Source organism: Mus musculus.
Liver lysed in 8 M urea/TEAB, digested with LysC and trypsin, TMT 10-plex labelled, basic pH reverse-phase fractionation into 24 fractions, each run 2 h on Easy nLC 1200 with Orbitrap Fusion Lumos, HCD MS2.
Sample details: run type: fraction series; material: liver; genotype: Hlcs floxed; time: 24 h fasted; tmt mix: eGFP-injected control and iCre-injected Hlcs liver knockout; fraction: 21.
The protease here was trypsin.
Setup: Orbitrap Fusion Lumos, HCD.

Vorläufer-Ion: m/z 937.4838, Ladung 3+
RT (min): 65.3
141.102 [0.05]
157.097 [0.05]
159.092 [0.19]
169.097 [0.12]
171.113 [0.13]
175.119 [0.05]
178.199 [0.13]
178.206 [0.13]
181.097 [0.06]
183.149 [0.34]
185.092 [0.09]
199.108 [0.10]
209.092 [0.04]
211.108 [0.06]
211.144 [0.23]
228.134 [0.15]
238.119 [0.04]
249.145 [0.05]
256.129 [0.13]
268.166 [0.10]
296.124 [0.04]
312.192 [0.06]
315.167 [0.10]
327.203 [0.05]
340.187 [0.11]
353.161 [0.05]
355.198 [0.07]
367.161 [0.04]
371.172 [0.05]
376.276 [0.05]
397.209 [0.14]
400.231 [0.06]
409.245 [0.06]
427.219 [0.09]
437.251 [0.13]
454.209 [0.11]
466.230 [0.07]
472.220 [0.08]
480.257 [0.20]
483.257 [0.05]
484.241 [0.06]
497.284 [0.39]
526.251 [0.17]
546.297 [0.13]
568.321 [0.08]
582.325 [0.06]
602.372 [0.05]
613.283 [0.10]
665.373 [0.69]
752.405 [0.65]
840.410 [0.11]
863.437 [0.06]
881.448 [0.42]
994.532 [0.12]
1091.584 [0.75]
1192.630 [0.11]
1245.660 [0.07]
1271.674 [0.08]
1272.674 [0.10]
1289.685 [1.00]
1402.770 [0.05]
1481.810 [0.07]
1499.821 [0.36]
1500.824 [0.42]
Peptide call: VQSPAVEEPSWTPLPTPLESPAPPAGR 99%
Modifications: none; Backbone bonds with an ion: 18 of 26; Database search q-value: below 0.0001; Protein match: N-acetylglutamate synthase, mitochondrial (Nags, Q8R4H7); Position in protein: 66-92; Organism: Mus musculus; Precursor neutral mass: 2809.430 Da; Stretches of unproven order: V1-Q2, P4-A5, P9-T12, P24-G26
Assignments: 1289.685 y13, 1091.584 y11, 665.373 y7, 752.405 y8, 881.448 y9, 1500.824 y15 M+1, 497.284 y5, 1499.821 y15, 183.149 PL-CO internal, 211.144 PL internal, 480.257 y5-NH3, 159.092 imm(W), 526.251 PAVEE internal, 228.134 b2, 397.209 PAVE internal, 546.297 y11(2+), 256.129 SPA internal, 171.113 AV internal, 169.097 PA internal, 994.532 y10, 840.410 b8, 1192.630 y12, 340.187 PLE internal, 268.166 PAV internal, 1272.674 y13-H2O M+1, 199.108 TP internal, 315.167 b3, 185.092 SP internal, 427.219 PLES internal, 1271.674 y13-H2O, 568.321 y6, 472.220 PSWT internal, 1481.810 y15-H2O, 355.198 SPAV internal, 466.230 b5-NH3, 400.231 y4, 211.108 b2-NH3, 863.437 y9-H2O, 181.097 TP-H2O internal, 312.192 TPL internal, 409.245 TPLP internal, 582.325 b6, 141.102 PA-CO internal, 1402.770 y14, 483.257 b5, 353.161 PSW-H2O internal, 371.172 PSW internal, 249.145 y5(2+), 175.119 y1, 157.097 SP-CO internal, 238.119 SPA-H2O internal